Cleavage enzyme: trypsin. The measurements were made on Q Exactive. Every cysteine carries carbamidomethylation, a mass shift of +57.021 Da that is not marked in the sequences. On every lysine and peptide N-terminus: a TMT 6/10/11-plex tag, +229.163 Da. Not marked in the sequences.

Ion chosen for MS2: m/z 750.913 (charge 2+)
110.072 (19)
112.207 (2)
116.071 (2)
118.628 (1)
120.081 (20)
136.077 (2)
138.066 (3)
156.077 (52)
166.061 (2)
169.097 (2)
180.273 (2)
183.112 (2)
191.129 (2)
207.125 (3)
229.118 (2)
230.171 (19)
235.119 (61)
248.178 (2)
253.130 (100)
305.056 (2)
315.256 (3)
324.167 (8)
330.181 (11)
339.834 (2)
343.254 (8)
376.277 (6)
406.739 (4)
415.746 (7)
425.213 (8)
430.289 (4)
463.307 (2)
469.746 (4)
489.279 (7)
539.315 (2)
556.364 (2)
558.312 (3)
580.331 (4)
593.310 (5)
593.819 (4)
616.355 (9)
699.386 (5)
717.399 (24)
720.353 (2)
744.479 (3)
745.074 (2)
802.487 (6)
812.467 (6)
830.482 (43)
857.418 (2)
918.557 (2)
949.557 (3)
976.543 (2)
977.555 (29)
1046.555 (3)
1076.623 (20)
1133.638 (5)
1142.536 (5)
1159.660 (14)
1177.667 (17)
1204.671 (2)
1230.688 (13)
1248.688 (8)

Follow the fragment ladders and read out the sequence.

Neutral mass 1499.811 Da (precursor m/z 750.913, 2+).

y-ion ladder, read starting at the C-terminus, from H2O plus a proton (19.018):
y1 156.077: +137.059 = H
y2 253.130: +97.053 = P
y3 324.167: +71.037 = A
y4 425.213: +101.046 = T
Subtracting the last y ion from MH+: 1075.61 = an unread stretch

From the N-terminus, the b series, with one proton (1.007) as its origin:
b1 343.254: +342.247 = L/I with the terminal +229.16
b2 430.289: +87.035 = S
b? 616.355: +186.066 = maybe W, or A + D, or E + G; order not shown
b? 717.399: +101.044 = T
b? 830.482: +113.083 = L/I
b? 977.555: +147.073 = F
b? 1076.623: +99.068 = V
b? 1177.667: +101.044 = T
b? 1248.688: +71.021 = A
Subtract the last b ion from the whole peptide (MH+, less water): 234.12 = maybe A + Y, or F + S, or H + P; order not shown

What the steps support is LS<186.066>TLFVTAPH; they leave the rest open. I and L are not distinguished.

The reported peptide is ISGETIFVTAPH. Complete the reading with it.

186.066 = GE (calculated 186.064)
Total: 1499.819 Da calculated, 1499.811 Da from the precursor.

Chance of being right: 99%
Ions assigned: y_2 at 253.130, y_2-H2O at 235.119, y_1 at 156.077, b_6 at 830.482, b_7 at 977.555, b_5 at 717.399, imm. F at 120.081, b_8 at 1076.623, cleaved tag at 230.171, imm. H at 110.072, b_9 at 1177.667, b_9-H2O at 1159.660, b_10-H2O at 1230.688, b_4 at 616.355, y_3 at 324.167, b_1 at 343.254, b_10 at 1248.688, y_4 at 425.213, a_6 at 802.487, b_6-H2O at 812.467, b_5-H2O at 699.386, b_2 at 430.289, a_1 at 315.256, a_7 at 949.557, y_1-H2O at 138.066, AP internal at 169.097